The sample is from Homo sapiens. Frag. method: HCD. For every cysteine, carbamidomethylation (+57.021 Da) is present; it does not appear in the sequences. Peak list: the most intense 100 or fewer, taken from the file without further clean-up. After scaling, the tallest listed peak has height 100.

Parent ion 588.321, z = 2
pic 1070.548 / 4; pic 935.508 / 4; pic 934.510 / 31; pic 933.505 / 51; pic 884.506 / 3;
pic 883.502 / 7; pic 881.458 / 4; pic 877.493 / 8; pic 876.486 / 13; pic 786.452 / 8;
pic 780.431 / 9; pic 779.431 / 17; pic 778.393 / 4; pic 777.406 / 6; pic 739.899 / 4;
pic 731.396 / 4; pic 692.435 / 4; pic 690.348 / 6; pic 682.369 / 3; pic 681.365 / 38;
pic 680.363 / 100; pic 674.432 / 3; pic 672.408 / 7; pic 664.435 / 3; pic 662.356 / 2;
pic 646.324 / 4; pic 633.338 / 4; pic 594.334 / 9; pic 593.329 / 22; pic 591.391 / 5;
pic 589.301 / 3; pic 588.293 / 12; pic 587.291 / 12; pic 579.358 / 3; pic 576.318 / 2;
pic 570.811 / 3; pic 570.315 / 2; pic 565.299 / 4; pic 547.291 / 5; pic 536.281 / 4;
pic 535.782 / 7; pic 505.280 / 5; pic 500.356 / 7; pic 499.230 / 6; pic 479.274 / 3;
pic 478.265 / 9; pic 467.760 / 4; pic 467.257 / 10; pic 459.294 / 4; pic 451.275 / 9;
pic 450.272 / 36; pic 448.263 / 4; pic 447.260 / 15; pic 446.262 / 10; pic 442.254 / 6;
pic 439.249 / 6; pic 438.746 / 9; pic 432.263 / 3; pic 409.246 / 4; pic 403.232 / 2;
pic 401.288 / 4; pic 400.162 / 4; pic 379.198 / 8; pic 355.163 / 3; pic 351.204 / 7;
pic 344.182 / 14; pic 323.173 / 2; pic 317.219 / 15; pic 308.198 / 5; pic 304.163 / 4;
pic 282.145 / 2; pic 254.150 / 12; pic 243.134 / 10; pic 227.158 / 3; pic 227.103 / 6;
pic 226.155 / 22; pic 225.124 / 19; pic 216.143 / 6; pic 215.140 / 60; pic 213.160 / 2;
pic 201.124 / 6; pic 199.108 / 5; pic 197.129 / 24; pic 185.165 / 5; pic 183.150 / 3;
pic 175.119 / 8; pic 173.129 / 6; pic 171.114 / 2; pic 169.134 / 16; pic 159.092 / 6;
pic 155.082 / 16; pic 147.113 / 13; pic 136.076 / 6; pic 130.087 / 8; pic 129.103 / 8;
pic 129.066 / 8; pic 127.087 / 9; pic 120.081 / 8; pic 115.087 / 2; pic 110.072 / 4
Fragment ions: 147.113 [y1], 317.219 [y3], 446.262 [y4], 593.329 [y5], 680.363 [y6], 779.431 [y7], 876.486 [y8], 438.746 [y8++], 933.505 [y9], 467.257 [y9++], 243.134 [b2], 129.103 [y1-H2O], 130.087 [y1-NH3], 662.356 [y6-H2O], 225.124 [b2-H2O], 282.145 [b3-H2O], 379.198 [b4-H2O], 478.265 [b5-H2O], 565.299 [b6-H2O], 215.140 [a2], 127.087 [internal GP-CO], 155.082 [internal GP], 169.134 [internal PV-CO], 171.114 [internal IG], 197.129 [internal PV], 254.150 [internal GPV], 120.081 [imm(F)], 216.143 [a2 isotope], 439.249 [y8++ isotope], 467.760 [y9++ isotope], 594.334 [y5 isotope], 681.365 [y6 isotope], 682.369 [y6 2nd isotope], 780.431 [y7 isotope], 877.493 [y8 isotope], 934.510 [y9 isotope], 935.508 [y9 2nd isotope]
Best hit: EIGPVSFEGLK
ID confidence: 99%
Modifications: none
Formula: C54H86N12O17
Monoisotopic mass: 1174.6234 Da
Matched intensity: 62%
Bond coverage: 8 of 10
Protein match: Melanocortin-2 receptor accessory protein 2 (MRAP2, Q96G30)
Residues: 29-39
Protein's organism: Homo sapiens